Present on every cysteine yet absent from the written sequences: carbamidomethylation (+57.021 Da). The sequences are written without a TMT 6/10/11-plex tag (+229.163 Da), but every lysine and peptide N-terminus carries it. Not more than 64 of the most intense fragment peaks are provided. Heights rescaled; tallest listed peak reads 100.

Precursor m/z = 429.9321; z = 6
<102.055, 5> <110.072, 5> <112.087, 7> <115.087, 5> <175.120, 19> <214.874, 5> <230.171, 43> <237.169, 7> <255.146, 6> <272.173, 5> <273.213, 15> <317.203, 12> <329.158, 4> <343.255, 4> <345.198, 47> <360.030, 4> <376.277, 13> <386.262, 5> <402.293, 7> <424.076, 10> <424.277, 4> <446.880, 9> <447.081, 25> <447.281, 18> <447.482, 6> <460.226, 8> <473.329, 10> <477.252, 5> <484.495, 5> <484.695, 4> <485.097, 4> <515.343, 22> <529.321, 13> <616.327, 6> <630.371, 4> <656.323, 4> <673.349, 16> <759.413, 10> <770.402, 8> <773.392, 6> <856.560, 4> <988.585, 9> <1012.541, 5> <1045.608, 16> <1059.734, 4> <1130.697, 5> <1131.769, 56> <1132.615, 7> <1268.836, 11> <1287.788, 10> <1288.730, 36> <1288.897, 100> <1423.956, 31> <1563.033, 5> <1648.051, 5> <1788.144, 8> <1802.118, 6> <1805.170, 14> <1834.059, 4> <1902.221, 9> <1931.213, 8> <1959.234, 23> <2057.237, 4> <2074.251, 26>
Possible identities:
1. DDRGPPQRPKLNLKPR [almost certain]
Modifications: only the fixed ones; Formula: C105[13C]12H199N32[15N]3O29; Calculated monoisotopic mass: 2573.5487 Da; Precursor mass error: +0.1 ppm; Share of listed intensity explained: 35%; Backbone bonds with an ion: 9 of 15; Source protein: Eukaryotic translation initiation factor 4B (EIF4B, P23588); Stretches of unproven order: P6-R8, P9-L11, N12-K14
Annotated peaks:
- 175.12: y1
- 272.17: y2
- 856.56: y5
- 1423.96: y8
- 1805.17: y11
- 1902.22: y12
- 1959.23: y13
- 345.20: b1
- 460.23: b2
- 616.33: b3
- 673.35: b4
- 770.40: b5
- 255.15: y2-NH3
- 1563.03: y9-NH3
- 1788.14: y11-NH3
- 656.32: b4-NH3
- 317.20: a1
- 1287.79: precursor^2+
- 329.16: internal-DRG
- 112.09: imm. R-NH3
- 230.17: whole tag

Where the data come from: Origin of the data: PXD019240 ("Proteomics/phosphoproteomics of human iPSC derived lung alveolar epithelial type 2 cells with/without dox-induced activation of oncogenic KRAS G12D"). The sample was prepared from Homo sapiens. Experimental condition: strain: iPSC line with NKX2-1 GFP and SFTPC tdTomato reporters; material: iPSC-derived alveolar epithelial type 2 cells; genotype: doxycycline-inducible KRAS G12D in AAVS1; extract: whole proteome; tmt mix: doxycycline vs vehicle. Digestion was done with trypsin. The instrument used was Q Exactive HF-X. Note that fragments of known charge are reported as if singly charged.